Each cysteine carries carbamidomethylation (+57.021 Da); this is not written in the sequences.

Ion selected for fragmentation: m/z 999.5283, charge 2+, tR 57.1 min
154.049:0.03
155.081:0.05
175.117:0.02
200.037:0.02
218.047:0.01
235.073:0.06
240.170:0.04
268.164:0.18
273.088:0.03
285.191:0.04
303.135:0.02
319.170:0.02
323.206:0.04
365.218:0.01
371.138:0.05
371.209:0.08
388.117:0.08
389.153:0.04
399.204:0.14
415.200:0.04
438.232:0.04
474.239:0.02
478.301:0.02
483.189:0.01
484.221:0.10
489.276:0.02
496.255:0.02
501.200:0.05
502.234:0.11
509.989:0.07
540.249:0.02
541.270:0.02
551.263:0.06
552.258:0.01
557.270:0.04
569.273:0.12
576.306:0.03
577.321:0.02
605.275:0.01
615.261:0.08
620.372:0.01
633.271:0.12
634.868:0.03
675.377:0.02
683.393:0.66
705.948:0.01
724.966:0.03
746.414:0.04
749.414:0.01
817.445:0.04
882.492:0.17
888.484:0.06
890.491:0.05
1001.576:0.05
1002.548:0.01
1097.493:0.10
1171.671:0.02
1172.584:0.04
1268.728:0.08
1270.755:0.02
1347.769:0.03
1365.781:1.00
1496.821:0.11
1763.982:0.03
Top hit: SM(ox)PGLMPPGLLAAAVSGLGSR (very strong)
Mods: oxidation on M2
Elemental formula: C86H148N24O26S2
Explained intensity: 79%
From protein: Interferon regulatory factor 2-binding protein 1 (IRF2BP1, Q8IU81)
Location: 157-177
Peak labels:
154.049:0.03 <unassigned>
155.081:0.05 <internal PG>
175.117:0.02 <y(1)>
200.037:0.02 <unassigned>
218.047:0.01 <unassigned>
235.073:0.06 <b(2)>
240.170:0.04 <unassigned>
268.164:0.18 <internal PGL>
273.088:0.03 <unassigned>
285.191:0.04 <unassigned>
303.135:0.02 <unassigned>
319.170:0.02 <y(3)>
323.206:0.04 <unassigned>
365.218:0.01 <internal PPGL>
371.138:0.05 <b(4)-H2O>
371.209:0.08 <unassigned>
388.117:0.08 <unassigned>
389.153:0.04 <b(4)>
399.204:0.14 <internal PGLM>
415.200:0.04 <internal M(ox)PGL>
438.232:0.04 <b(5)-CH4SO>
474.239:0.02 <a(5)>
478.301:0.02 <internal PPGLL>
483.189:0.01 <unassigned>
484.221:0.10 <b(5)-H2O>
489.276:0.02 <y(5)>
496.255:0.02 <internal PGLMP>
501.200:0.05 <unassigned>
502.234:0.11 <b(5)>
509.989:0.07 <unassigned>
540.249:0.02 <unassigned>
541.270:0.02 <unassigned>
551.263:0.06 <unassigned>
552.258:0.01 <unassigned>
557.270:0.04 <unassigned>
569.273:0.12 <b(6)-CH4SO>
576.306:0.03 <y(6)>
577.321:0.02 <unassigned>
605.275:0.01 <a(6)>
615.261:0.08 <b(6)-H2O>
620.372:0.01 <unassigned>
633.271:0.12 <b(6)>
634.868:0.03 <y(14)²⁺>
675.377:0.02 <y(7)>
683.393:0.66 <y(15)²⁺>
705.948:0.01 <unassigned>
724.966:0.03 <unassigned>
746.414:0.04 <y(8)>
749.414:0.01 <unassigned>
817.445:0.04 <y(9)>
882.492:0.17 <y(19)²⁺>
888.484:0.06 <y(10)>
890.491:0.05 <unassigned>
1001.576:0.05 <y(11)>
1002.548:0.01 <unassigned>
1097.493:0.10 <unassigned>
1171.671:0.02 <y(13)>
1172.584:0.04 <unassigned>
1268.728:0.08 <y(14)>
1270.755:0.02 <unassigned>
1347.769:0.03 <y(15)-H2O>
1365.781:1.00 <y(15)>
1496.821:0.11 <y(16)>
1763.982:0.03 <y(19)>

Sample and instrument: The sample was sourced from Homo sapiens. MS2 fragmentation method: HCD.